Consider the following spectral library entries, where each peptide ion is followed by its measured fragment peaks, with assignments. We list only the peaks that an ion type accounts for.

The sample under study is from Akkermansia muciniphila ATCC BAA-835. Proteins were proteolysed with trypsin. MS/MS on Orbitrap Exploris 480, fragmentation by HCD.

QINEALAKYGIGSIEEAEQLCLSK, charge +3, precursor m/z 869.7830
101.071 19 a_1
102.055 13 immonium E
129.102 70 y_1-H2O
136.076 21 immonium Y
200.139 13 int(AK)
214.155 100 a_2
224.139 13 b_2-H2O
234.145 26 y_2
242.150 33 b_2
244.093 22 int(NE)
315.129 23 int(NEA)
339.166 24 b_3-NH3
347.229 15 y_3
428.211 14 int(INEA)
450.239 33 y_4
467.224 13 b_4-H2O
468.208 29 b_4-NH3
538.263 14 b_5-H2O
539.245 45 b_5-NH3
556.270 12 b_5
563.321 23 y_5
651.347 20 b_6-H2O
652.330 25 b_6-NH3
691.383 28 y_6
722.381 22 b_7-H2O
723.372 21 b_7-NH3
820.425 43 y_7
863.781 62 precursor-H2O³⁺
891.460 62 y_8
934.476 21 y_17²⁺
970.004 22 y_18²⁺
1014.513 12 b_9-NH3
1017.528 19 y_19-H2O²⁺
1020.502 60 y_9
1026.533 30 y_19²⁺
1062.059 25 y_20²⁺
1088.560 15 b_10
1126.577 21 y_21²⁺
1149.548 89 y_10
1183.602 65 y_22²⁺
1201.655 14 b_11
1262.628 23 y_11
1349.656 17 y_12
1406.686 48 y_13
1576.775 17 y_15
Certainty: firm

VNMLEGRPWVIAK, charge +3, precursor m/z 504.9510
102.055 11 immonium E
104.053 20 immonium M
129.102 78 y_1-H2O
130.086 41 y_1-NH3
147.113 79 y_1
186.124 20 a_2
197.092 33 b_2-NH3
200.139 18 y_2-H2O
214.118 100 b_2
218.096 20 int(NM-CO)
218.150 96 y_2
246.091 17 int(NM)
328.132 29 b_3-NH3
331.234 36 y_3
345.158 12 b_3
359.175 12 int(NML)
430.301 9 y_4
463.782 45 y_8²⁺
528.303 96 y_9²⁺
584.845 86 y_10²⁺
650.365 97 y_11²⁺
698.873 39 y_12-NH3²⁺
707.386 96 y_12²⁺
713.440 14 y_6
926.561 15 y_8
1055.593 37 y_9
1066.507 11 b_9-NH3
Certainty: firm

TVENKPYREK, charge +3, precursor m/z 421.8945
102.055 3 immonium E
129.102 46 y_1-H2O
130.086 3 y_1-NH3
147.113 4 y_1
173.128 94 a_2
183.114 2 b_2-H2O
201.123 18 b_2
226.083 4 int(EN-H2O)
229.119 4 int(VE)
243.145 6 int(NK)
244.094 2 int(EN)
346.688 5 y_5²⁺
388.212 2 y_9³⁺
402.226 4 y_6-NH3²⁺
410.737 10 y_6²⁺
417.225 2 int(PYR)
432.255 3 y_3
467.759 12 y_7²⁺
523.274 54 y_8-H2O²⁺
532.280 42 y_8²⁺
573.303 4 y_9-NH3²⁺
581.814 22 y_9²⁺
595.320 7 y_4
675.351 7 y_5-NH3
692.372 100 y_5
820.471 7 y_6
934.510 4 y_7
Certainty: firm